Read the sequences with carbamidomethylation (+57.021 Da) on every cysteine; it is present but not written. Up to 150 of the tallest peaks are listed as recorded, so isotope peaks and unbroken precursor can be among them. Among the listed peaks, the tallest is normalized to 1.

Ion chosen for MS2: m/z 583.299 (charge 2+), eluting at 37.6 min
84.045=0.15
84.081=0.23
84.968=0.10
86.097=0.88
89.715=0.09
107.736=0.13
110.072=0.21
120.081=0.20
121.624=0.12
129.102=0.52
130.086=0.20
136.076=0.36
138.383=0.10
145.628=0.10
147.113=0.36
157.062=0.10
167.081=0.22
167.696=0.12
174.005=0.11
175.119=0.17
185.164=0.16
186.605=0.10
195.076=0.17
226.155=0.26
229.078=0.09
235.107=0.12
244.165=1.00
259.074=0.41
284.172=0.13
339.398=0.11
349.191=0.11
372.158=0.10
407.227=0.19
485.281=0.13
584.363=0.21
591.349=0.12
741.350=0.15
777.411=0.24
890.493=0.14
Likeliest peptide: QM[Oxidation]LGEALYPK
Confidence: 0.99
Could also be: none
Modified residues: oxidation on M2
Formula: C52H84N12O16S
Share of listed intensity explained: 63%
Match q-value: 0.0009
Protein's organism: Aspergillus brasiliensis
Observed mass: 1164.583 Da
Order not fixed by the main ion series: Q1-M2, G4-E5, A6-L7
Peak labels:
| m/z | ion |
|---|---|
| 84.045 | E-18 immonium |
| 84.081 | K-17 immonium |
| 86.097 | L/I immonium |
| 129.102 | y1-18 |
| 130.086 | y1-17 |
| 136.076 | Y immonium |
| 147.113 | y1 |
| 226.155 | y2-18 |
| 244.165 | y2 |
| 259.074 | b2-17 |
| 372.158 | b3-17 |
| 407.227 | y3 |
| 591.349 | y5 |
| 741.350 | b7-18 |
| 777.411 | y7 |
| 890.493 | y8 |

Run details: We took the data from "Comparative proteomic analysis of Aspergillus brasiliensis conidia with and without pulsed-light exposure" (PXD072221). The analysed material came from Aspergillus brasiliensis CBS 101740. Recorded for this sample: strain: CBS 101740; material: conidia; treatment: pulsed light; dose: 1.24 J/cm2. The protein sample was treated with trypsin for digestion. Instrument for these spectra: Q Exactive HF.